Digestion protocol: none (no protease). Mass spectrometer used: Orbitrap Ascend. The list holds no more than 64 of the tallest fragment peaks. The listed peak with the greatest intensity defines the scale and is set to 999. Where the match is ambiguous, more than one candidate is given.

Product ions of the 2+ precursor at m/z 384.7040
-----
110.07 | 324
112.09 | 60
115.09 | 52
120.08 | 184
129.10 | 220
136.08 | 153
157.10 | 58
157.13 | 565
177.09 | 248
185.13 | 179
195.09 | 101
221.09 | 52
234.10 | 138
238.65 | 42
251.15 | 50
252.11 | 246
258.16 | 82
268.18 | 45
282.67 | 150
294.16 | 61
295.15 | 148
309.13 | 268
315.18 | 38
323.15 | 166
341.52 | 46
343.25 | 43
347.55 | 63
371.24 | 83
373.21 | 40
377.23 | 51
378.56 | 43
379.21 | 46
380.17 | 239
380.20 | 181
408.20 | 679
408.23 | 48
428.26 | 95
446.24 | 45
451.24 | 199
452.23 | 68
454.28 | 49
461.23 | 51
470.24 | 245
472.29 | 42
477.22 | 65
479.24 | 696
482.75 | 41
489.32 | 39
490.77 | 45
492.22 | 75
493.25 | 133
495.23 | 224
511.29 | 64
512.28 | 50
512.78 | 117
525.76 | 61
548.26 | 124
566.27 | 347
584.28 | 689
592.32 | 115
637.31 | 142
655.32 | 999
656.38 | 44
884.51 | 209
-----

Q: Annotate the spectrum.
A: 177.09: y2; 470.24: y5; 584.28: y7; 655.32: y8; 185.13: b2; 493.25: b6; 592.32: b7; 452.23: y5-H2O; 566.27: y7-H2O; 637.31: y8-H2O; 157.13: a2; 252.11: int GGH; 294.16: int HGV; 309.13: int GGHG; 323.15: int AGGH; 110.07: imm. H

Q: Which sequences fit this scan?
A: LAGGHGVSA (prob. 98%)

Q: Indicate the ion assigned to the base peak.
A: The signal at m/z 655.32 is annotated y8: the last 8 residues (AGGHGVSA), charge 1+.

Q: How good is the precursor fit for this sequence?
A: The calculated m/z comes out at 384.7036, for an error of +1.1 ppm.

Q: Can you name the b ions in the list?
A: b2, b6 and b7.